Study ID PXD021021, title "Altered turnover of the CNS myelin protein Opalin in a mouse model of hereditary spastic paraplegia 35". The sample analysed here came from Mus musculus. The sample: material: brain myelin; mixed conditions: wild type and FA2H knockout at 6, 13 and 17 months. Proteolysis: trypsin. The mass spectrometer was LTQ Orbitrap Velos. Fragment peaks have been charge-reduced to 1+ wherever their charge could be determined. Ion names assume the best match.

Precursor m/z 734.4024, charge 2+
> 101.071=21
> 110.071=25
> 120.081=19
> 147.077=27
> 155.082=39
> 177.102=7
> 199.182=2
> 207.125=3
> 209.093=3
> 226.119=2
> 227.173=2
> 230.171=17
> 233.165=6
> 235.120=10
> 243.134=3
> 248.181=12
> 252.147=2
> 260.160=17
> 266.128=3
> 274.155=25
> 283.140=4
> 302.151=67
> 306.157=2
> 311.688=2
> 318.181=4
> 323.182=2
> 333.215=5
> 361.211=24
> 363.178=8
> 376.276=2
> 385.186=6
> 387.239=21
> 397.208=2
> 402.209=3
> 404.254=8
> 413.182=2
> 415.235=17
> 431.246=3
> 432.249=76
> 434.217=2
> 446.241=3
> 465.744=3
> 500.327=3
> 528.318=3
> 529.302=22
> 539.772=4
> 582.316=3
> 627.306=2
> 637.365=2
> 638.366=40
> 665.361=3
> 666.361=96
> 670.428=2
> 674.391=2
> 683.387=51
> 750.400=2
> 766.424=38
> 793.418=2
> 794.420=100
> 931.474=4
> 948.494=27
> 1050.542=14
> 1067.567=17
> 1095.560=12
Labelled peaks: b5 794.420 | b4 666.361 | b2 432.249 | internal PGF 302.151 | a4 638.366 | internal PG 155.082 | a5 766.424 | b7 948.494 | y1 147.077 | immonium H 110.071 | b1 361.211 | b3 529.302 | immonium Q 101.071 | immonium F 120.081 | y2 260.160 | internal PGFI 415.235 | cleaved tag 230.171 | a8 1067.567 | b8 1095.560 | internal PH 235.120 | internal PHQ 363.178 | a2 404.254 | a1 333.215 | b8-NH3²⁺ 539.772 | b7-NH3 931.474 | internal QPG 283.140 | internal GFI 318.181 | b6²⁺ 446.241 | internal PGFIL 528.318 | internal PH-CO 207.125 | b7-H2O²⁺ 465.744 | y2-NH3 243.134 | internal APH 306.157 | internal APHQ 434.217 | y6 674.391 | internal QP 226.119
Suggested sequence: [TMT6plex]-MAPHQPGFILQ (99%)
PTMs: a TMT 6/10/11-plex tag on the N-terminus; Calculated monoisotopic mass: 1466.7907 Da; Precursor mass error: -0.3 ppm; Matched intensity: 80%; Bond coverage: 10 of 10; Species: Mus musculus; Measured neutral mass: 1466.790 Da; Order not fixed by the main ion series: none